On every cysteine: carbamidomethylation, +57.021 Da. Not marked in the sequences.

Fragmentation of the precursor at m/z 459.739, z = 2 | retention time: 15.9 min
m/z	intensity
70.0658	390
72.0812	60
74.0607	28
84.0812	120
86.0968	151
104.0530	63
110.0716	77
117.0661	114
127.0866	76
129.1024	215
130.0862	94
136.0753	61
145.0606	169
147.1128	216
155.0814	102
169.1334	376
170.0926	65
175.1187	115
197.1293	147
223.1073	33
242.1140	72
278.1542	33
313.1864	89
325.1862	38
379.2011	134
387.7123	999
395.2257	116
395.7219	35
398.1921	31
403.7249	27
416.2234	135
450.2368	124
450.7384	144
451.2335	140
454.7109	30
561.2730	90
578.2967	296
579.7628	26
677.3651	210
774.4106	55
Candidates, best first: {"SGPVQATMK": "confident"}
Modifications: none
Chemical formula: C38H67N11O13S
Theoretical neutral mass: 917.4641 Da
Bonds covered: 8 of 8
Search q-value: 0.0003
Protein match: SMB domain-containing protein (PSYICH_LOCUS1891, A0A9P0CIX3)
Protein positions: 347-355
Species: Psylliodes chrysocephalus
Observed mass: 917.463 Da
Order not shown by the fragments: none
Ion assignments:
70.0658: imm(P)
72.0812: imm(V)
74.0607: imm(T)
84.0812: imm(K-NH3)
104.0530: imm(M)
117.0661: a2+
127.0866: internal GP-CO
129.1024: y1-H2O+
130.0862: y1-NH3+
145.0606: b2+
147.1128: y1+
155.0814: internal GP
169.1334: internal PV-CO
197.1293: internal PV
242.1140: b3+
278.1542: y2+
325.1862: internal PVQ
379.2011: y3+
387.7123: y7++
416.2234: y8++
450.2368: y4+
450.7384: p-H2O++
561.2730: y5-NH3+
578.2967: y5+
677.3651: y6+
774.4106: y7+

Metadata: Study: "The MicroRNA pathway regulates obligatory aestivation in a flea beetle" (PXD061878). Organism: Psylliodes chrysocephalus. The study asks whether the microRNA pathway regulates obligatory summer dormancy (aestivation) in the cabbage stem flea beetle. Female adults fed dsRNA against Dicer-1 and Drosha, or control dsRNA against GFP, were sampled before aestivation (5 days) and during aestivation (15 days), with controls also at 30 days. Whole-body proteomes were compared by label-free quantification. Sample details: material: whole body, adult females (pool of 4). The digesting enzyme was trypsin. Data were collected with HCD fragmentation on Q Exactive.